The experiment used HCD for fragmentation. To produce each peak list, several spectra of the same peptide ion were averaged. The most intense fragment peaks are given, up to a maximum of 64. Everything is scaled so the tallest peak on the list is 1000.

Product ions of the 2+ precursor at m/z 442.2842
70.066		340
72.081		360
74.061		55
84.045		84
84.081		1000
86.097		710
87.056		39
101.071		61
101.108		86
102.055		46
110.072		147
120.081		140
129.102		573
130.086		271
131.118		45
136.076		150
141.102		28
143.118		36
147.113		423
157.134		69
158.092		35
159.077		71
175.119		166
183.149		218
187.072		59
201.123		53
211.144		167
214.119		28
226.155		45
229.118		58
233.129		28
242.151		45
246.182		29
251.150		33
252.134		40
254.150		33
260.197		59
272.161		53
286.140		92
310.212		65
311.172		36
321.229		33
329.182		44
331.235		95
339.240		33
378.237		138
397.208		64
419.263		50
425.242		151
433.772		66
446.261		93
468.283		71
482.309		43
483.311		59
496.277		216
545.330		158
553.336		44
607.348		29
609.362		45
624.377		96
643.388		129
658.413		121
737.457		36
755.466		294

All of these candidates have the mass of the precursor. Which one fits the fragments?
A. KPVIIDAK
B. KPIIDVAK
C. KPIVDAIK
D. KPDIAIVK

C
Matching b and y ions: 7 for A, 8 for B, 13 for C and 7 for D.

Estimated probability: 0.99
Explained peaks: imm(P) = 70.07; imm(V) = 72.08; imm(K-NH3) = 84.08; imm(L/I) = 86.10; a1 = 101.11; y1-H2O = 129.10; y1-NH3 = 130.09; y1 = 147.11; internal-DA-CO = 159.08; internal-DA = 187.07; b4-NH3++ = 211.14; b2 = 226.16; y2 = 260.20; internal-VDA = 286.14; internal-PIV = 310.21; b3-H2O = 321.23; y3 = 331.24; b3 = 339.24; y7++ = 378.24; internal-PIVD = 425.24; parent-NH3++ = 433.77; y4 = 446.26; internal-PIVDA = 496.28; y5 = 545.33; b5 = 553.34; b6-NH3 = 607.35; internal-PIVDAI = 609.36; b6 = 624.38; y6 = 658.41; b7 = 737.46; y7 = 755.47